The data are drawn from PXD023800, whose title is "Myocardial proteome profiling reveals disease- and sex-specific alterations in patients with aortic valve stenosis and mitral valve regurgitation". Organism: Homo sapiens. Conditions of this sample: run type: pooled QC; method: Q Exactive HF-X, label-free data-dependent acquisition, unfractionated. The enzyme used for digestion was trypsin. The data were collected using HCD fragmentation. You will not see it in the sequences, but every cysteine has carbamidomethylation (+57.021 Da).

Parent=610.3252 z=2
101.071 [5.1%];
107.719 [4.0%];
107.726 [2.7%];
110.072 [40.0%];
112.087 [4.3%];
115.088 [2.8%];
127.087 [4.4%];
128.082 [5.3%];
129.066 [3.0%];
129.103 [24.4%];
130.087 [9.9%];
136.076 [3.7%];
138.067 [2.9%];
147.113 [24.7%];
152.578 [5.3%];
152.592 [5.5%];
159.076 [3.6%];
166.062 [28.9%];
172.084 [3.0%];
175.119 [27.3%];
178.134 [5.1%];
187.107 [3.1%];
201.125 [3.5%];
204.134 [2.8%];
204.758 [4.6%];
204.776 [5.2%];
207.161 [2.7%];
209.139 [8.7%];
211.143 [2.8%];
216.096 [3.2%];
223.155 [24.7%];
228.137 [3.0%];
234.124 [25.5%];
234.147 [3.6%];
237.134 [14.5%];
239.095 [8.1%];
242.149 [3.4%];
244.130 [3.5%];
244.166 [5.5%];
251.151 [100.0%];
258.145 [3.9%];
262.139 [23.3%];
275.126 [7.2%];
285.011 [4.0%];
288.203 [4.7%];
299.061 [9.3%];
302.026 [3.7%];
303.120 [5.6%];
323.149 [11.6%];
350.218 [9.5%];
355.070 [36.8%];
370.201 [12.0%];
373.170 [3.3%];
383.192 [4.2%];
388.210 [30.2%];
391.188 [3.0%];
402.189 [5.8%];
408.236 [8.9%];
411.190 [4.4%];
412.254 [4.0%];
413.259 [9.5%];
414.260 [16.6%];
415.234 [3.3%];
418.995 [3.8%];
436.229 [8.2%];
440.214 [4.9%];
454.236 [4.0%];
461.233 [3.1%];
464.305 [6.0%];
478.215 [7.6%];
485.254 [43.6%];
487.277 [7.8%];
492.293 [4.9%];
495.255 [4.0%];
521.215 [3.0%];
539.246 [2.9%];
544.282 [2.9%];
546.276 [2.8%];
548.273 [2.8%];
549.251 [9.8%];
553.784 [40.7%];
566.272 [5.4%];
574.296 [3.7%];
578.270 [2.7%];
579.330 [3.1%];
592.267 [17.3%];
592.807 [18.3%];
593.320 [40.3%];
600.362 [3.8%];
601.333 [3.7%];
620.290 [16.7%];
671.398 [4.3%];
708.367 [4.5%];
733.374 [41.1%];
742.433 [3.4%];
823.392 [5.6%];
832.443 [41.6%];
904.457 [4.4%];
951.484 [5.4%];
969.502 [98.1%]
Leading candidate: LHHVLAASEDK (confidence 99%)
Modifications: none; Molecular formula: C53H86N16O17; Theoretical neutral mass: 1218.6357 Da; Error: +0.1 ppm; Matched intensity: 58%; Protein: Xin actin-binding repeat-containing protein 2 (XIRP2, A4UGR9); Organism: Homo sapiens; Precursor neutral mass: 1218.636 Da; Order not fixed by the main ion series: none
Assignments: immonium H at 110.07 | y1-H2O at 129.10 | y1-NH3 at 130.09 | y1 at 147.11 | int AS at 159.08 | int HV-CO at 209.14 | a2 at 223.16 | int HV at 237.13 | y2-H2O at 244.13 | b2 at 251.15 | y2 at 262.14 | y5^2+ at 275.13 | int HVL at 350.22 | b3-H2O at 370.20 | y3-H2O at 373.17 | b3 at 388.21 | b8^2+ at 415.23 | y4 at 478.22 | y9^2+ at 485.25 | b4 at 487.28 | y5 at 549.25 | y10^2+ at 553.78 | b5 at 600.36 | y6 at 620.29 | b6 at 671.40 | y7 at 733.37 | b7 at 742.43 | y8 at 832.44 | y9-H2O at 951.48 | y9 at 969.50